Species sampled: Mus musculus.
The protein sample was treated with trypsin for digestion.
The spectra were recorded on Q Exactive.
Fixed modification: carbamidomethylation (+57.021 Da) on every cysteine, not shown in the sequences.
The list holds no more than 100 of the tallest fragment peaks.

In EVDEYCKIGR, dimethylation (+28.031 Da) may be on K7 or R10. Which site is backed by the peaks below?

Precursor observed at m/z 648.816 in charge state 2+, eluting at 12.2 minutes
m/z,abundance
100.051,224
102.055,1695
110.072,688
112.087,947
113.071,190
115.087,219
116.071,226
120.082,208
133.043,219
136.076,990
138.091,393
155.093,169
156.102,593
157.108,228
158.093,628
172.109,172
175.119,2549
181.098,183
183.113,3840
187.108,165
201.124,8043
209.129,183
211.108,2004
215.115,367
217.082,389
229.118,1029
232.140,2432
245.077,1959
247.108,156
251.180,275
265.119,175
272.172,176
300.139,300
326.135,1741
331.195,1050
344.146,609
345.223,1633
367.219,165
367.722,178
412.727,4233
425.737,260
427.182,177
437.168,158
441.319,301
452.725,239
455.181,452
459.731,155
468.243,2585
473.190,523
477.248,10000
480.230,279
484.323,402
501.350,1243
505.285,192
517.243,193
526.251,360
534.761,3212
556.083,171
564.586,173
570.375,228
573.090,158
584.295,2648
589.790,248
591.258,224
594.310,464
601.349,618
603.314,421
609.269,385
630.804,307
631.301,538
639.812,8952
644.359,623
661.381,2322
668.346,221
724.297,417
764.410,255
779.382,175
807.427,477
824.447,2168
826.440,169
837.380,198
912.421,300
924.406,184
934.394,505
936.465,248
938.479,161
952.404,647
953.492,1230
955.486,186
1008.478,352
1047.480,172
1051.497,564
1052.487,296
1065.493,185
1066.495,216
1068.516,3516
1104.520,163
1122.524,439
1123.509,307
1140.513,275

The site is K7, that is, EVDEYCK[+28.0313]IGR. The observation of y1 at 175.119, y2 at 232.140 and y3 at 345.223 is consistent with K7 and inconsistent with R10.

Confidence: fairly confident, 90%
Fragment assignments: 102.055 [a1], 112.087 [immonium R-NH3], 133.043 [immonium C(cam)], 136.076 [immonium Y], 157.108 [y1-H2O], 158.093 [y1-NH3], 175.119 [y1], 201.124 [a2], 211.108 [b2-H2O], 215.115 [y2-NH3], 217.082 [internal DE-CO], 229.118 [b2], 232.140 [y2], 245.077 [internal DE], 326.135 [b3-H2O], 331.195 [y5(2+)], 344.146 [b3], 345.223 [y3], 412.727 [y6(2+)], 455.181 [b4-H2O], 468.243 [y7-H2O(2+)], 473.190 [b4], 477.248 [y7(2+)], 480.230 [internal YCK[+28.0313]], 484.323 [y4-NH3], 501.350 [y4], 526.251 [y8-NH3(2+)], 534.761 [y8(2+)], 584.295 [y9(2+)], 609.269 [internal EYCK[+28.0313]], 639.812 [precursor-H2O(2+)], 644.359 [y5-NH3], 661.381 [y5], 824.447 [y6], 934.394 [b7-H2O], 936.465 [y7-NH3], 952.404 [b7], 953.492 [y7], 1047.480 [b8-H2O], 1051.497 [y8-NH3], 1065.493 [b8], 1066.495 [b8+i], 1068.516 [y8], 1122.524 [b9]